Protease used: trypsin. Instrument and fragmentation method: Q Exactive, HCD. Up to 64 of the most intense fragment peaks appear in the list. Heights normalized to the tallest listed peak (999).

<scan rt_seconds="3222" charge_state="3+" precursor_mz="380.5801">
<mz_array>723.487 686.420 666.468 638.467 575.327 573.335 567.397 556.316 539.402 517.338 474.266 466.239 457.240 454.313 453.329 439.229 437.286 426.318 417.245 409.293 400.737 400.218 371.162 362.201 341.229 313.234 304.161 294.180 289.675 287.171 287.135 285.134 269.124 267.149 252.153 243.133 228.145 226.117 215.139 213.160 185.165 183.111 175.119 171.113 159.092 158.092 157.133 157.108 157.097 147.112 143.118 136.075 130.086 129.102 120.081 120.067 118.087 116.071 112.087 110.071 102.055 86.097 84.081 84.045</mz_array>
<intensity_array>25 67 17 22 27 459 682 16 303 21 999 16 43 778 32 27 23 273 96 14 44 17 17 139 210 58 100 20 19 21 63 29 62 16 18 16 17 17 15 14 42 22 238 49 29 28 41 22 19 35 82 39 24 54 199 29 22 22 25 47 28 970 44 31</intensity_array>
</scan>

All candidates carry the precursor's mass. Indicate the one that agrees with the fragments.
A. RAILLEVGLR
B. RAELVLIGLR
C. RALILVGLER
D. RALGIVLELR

The answer is C.

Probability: 0.99
Fragment assignments:
  84.05 immonium E-H2O
  86.10 immonium L/I
  102.06 immonium E
  112.09 immonium R-NH3
  129.10 internal VG-CO
  143.12 internal GL-CO
  157.10 internal VG
  157.11 y1-H2O
  158.09 y1-NH3
  171.11 internal GL
  175.12 y1
  185.17 internal LV-CO
  213.16 internal LV
  215.14 internal LE-CO
  228.15 b2
  243.13 internal LE
  287.14 y2-NH3
  287.17 y5++
  304.16 y2
  313.23 a3
  341.23 b3
  400.22 y3-NH3
  417.25 y3
  426.32 a4
  437.29 b4-NH3
  454.31 b4
  457.24 y4-NH3
  474.27 y4
  539.40 a5
  567.40 b5
  573.34 y5
  638.47 a6
  666.47 b6
  686.42 y6
  723.49 b7